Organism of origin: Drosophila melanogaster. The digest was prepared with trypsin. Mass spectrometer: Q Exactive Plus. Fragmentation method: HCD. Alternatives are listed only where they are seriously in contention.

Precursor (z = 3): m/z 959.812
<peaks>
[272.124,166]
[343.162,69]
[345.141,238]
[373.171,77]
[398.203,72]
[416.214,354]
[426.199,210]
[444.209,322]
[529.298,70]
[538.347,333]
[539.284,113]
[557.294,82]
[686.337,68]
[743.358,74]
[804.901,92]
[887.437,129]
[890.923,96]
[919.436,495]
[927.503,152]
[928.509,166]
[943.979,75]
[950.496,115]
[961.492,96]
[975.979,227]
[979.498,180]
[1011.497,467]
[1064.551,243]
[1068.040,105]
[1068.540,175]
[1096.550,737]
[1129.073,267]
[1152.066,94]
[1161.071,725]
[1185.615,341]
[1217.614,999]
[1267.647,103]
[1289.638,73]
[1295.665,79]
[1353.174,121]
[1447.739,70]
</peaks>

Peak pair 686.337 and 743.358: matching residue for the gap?
The two peaks differ by 57.021; this matches glycine (G), residue mass 57.021.

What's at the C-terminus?
R, that is, arginine.

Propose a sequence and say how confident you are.
ATDGVIEGIAIGGDRYPGSTFM[Oxidation]DHILR [99%]

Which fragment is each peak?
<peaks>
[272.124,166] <internal DGV>
[343.162,69] <internal IGGD>
[345.141,238] <b4+>
[373.171,77] <internal TDGV>
[398.203,72] <n/a>
[416.214,354] <a5+>
[426.199,210] <b5-H2O+>
[444.209,322] <b5+>
[529.298,70] <a6+>
[538.347,333] <y4+>
[539.284,113] <b6-H2O+>
[557.294,82] <b6+>
[686.337,68] <b7+>
[743.358,74] <b8+>
[804.901,92] <y13++>
[887.437,129] <y16-CH4SO++>
[890.923,96] <y15++>
[919.436,495] <y16++>
[927.503,152] <n/a>
[928.509,166] <n/a>
[943.979,75] <y17-CH4SO++>
[950.496,115] <n/a>
[961.492,96] <n/a>
[975.979,227] <y17++>
[979.498,180] <y18-CH4SO++>
[1011.497,467] <y18++>
[1064.551,243] <y20-CH4SO++>
[1068.040,105] <y19++>
[1068.540,175] <y19++ isotope>
[1096.550,737] <y20++>
[1129.073,267] <y21-CH4SO++>
[1152.066,94] <y21-H2O++>
[1161.071,725] <y21++>
[1185.615,341] <y22-CH4SO++>
[1217.614,999] <y22++>
[1267.647,103] <n/a>
[1289.638,73] <y11+>
[1295.665,79] <y24++>
[1353.174,121] <y25++>
[1447.739,70] <n/a>
</peaks>

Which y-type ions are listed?
y4, y11, y13, y15, y16, y17, y18, y19, y20, y21, y22, y24 and y25.

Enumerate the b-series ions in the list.
b4, b5, b6, b7 and b8.

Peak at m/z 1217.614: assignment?
That's y22++ at m/z 1217.614, in other words the last 22 residues (IEGIAIGGDRYPGSTFMDHILR), charge 2+.

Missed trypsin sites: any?
Yes: after R15 (1 in all).